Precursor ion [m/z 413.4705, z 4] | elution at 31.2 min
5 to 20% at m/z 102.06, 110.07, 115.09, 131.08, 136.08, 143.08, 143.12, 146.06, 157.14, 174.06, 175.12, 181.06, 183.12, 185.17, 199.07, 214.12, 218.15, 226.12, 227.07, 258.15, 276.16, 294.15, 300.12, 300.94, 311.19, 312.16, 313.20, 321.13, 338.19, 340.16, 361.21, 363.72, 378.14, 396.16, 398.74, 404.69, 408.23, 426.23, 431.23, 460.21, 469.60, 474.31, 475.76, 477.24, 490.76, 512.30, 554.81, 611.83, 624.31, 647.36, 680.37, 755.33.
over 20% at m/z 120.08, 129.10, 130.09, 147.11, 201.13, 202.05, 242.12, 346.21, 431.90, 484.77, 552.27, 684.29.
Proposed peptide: EDLANKTEEFKGAAK (confident)
Calculated mass: 1649.8261 Da | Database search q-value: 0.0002 | From protein: YtxH domain-containing protein (RAK27_06805, A0AAW9K207) | Organism: Carnobacterium maltaromaticum | Order taken from the database: E1-D2, T7-E9, G12-A13
Marked peaks:
102.06  a1
120.08  F immonium
129.10  y1-H2O
130.09  y1-NH3
147.11  y1
201.13  y2-NH3
218.15  y2
227.07  b2-H2O
311.19  y6^2
340.16  b3-H2O
346.21  y4
408.23  y11^3
431.23  y8-H2O^2
431.90  y12^3
469.60  y13^3
474.31  y5
490.76  y9^2
554.81  y10^2
611.83  y11^2
647.36  y12^2

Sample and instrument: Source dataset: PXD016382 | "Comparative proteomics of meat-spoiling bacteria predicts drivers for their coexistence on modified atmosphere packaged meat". Experimental condition: material: bacterial cells; medium: meat simulation medium; time: exponential growth phase. Protein digestion was performed with trypsin. The measurements used Q Exactive HF-X as the mass spectrometer and HCD for fragmentation.